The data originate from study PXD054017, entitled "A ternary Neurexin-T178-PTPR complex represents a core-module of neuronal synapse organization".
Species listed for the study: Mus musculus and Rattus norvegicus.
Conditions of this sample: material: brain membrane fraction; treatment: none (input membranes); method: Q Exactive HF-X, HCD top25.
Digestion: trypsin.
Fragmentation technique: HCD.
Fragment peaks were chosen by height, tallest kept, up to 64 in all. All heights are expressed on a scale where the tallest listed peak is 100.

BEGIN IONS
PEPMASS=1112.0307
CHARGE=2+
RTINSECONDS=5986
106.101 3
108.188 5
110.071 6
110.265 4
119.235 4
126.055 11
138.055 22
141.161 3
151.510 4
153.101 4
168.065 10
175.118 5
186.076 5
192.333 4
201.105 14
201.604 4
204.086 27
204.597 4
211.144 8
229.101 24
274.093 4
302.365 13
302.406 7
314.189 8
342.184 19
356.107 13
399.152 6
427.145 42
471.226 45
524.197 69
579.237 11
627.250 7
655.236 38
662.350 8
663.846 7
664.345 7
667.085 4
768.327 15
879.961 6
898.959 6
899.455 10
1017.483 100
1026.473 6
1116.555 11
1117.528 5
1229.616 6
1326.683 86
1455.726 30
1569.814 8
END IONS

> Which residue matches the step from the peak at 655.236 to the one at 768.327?
Taking the difference yields 113.091, in agreement with leucine or isoleucine (L/I), residue mass 113.084.

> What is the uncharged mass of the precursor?
2222.047 Da, from (m/z − 1.00728) × 2.

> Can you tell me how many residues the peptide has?
Residues: 19.

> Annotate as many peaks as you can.
175.118 is y1, 662.350 is y5, 1017.483 is y8, 1116.555 is y9, 1326.683 is y11, 663.846 is y11++, 1455.726 is y12, 898.959 is y15++, 356.107 is b3, 427.145 is b4, 524.197 is b5, 655.236 is b6, 768.327 is b7, 399.152 is a4, 627.250 is a6, 201.105 is int PM-CO, 211.144 is int PL, 229.101 is int PM, 342.184 is int PMI, 471.226 is int PMIE, 664.345 is y11++ 13C, 899.455 is y15++ 13C

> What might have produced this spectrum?
1. (-17.03)-QEDAPMIEPLVPEETKEER (prob. 0.99)

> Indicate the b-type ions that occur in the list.
b3, b4, b5, b6 and b7.

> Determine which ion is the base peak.
The ion y8 gives the peak at m/z 1017.483; it corresponds to the last 8 residues (PEETKEER), charge 1+.

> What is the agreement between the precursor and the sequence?
With a calculated m/z of 1112.0279, the error comes to +2.5 ppm.

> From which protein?
Type II brain 4.1 minor isoform (Q9JMB2, Rattus norvegicus), residues 586 to 604; it is shared, with other genes numbering 2.